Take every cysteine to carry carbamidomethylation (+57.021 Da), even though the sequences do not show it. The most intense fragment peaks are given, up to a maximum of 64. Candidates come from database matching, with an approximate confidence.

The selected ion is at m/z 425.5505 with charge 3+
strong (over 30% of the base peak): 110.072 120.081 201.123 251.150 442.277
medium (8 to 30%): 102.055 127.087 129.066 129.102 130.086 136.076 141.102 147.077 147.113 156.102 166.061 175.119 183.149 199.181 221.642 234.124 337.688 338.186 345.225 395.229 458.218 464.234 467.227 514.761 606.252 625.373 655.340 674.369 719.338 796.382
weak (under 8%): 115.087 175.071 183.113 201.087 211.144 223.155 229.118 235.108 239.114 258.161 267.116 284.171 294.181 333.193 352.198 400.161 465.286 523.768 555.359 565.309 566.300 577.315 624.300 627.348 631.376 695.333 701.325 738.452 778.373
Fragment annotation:
y1: 147.113
y2: 294.181
y3: 395.229
y5: 624.300
y6: 695.333
y7: 796.382
y8^2+: 467.227
y9^2+: 523.768
b2: 229.118
y1-H2O: 129.102
y1-NH3: 130.086
y7-H2O: 778.373
y8-H2O^2+: 458.218
y9-H2O^2+: 514.761
a2: 201.123
int. IHT: 352.198
int. IIHT: 465.286
immonium H: 110.072
immonium F: 120.081
Interpretation: DIIHTANDTFK
Confidence: 99%
Mods: none
Molecular formula: C56H87N15O19
Theoretical neutral mass: 1273.6303 Da
Precursor error: -0.5 ppm
Explained intensity: 42%
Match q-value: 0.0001
Taxon: Helicobacter pylori
Measured neutral mass: 1273.630 Da
Order not fixed by the main ion series: D1-I2, N7-D8

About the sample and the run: Experimental condition: organism: Helicobacter pylori. The protein sample was treated with trypsin for digestion.